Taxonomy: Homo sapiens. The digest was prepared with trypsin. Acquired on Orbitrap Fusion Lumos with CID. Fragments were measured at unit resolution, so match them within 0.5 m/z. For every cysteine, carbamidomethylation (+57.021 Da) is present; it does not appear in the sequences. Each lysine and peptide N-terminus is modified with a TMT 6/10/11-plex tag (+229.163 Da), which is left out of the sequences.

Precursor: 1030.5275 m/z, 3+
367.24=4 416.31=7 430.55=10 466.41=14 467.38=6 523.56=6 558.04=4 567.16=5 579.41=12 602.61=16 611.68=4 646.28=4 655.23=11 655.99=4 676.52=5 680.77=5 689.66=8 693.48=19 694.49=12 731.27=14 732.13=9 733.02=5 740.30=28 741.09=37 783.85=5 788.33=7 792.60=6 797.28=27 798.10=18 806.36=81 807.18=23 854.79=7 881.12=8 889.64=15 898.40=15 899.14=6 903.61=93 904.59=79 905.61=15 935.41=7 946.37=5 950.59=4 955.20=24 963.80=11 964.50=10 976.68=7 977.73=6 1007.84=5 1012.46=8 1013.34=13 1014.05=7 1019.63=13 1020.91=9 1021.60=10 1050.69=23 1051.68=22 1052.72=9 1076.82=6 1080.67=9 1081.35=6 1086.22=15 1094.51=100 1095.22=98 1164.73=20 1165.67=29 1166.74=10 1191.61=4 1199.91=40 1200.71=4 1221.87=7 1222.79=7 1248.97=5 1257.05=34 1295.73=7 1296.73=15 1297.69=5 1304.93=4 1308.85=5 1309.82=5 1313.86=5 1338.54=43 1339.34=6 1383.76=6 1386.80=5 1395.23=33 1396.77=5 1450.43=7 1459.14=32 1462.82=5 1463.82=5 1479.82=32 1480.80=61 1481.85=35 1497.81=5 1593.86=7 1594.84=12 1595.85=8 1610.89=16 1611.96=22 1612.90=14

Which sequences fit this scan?
HVPLGGSVSSASSTNPSMNFPINYLQR (0.99)

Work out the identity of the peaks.
416.31: y3
466.41: b2
579.41: y4
655.23: b12(2+)
676.52: b4
689.66: b13-18(2+)
693.48: y5
806.36: b15(2+) or y6
854.79: b16(2+)
898.40: b17(2+)
903.61: y7
963.80: b18(2+)
976.68: b8
1014.05: y18(2+)
1020.91: b19(2+)
1050.69: y8
1094.51: b20(2+)
1164.73: y9
1221.87: b11
1222.79: b11 isotope
1295.73: y10
1308.85: b12
1462.82: y12-17
1463.82: y12-17 isotope
1479.82: y12
1593.86: y13
1610.89: b15

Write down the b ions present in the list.
b2, b4, b8, b11, b12, b15, b16, b17, b18, b19 and b20.

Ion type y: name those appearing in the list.
y3, y4, y5, y7, y8, y9, y10, y12, y13 and y18.

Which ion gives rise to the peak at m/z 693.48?
Identity of m/z 693.48: y5 - the last 5 residues (NYLQR), charge 1+.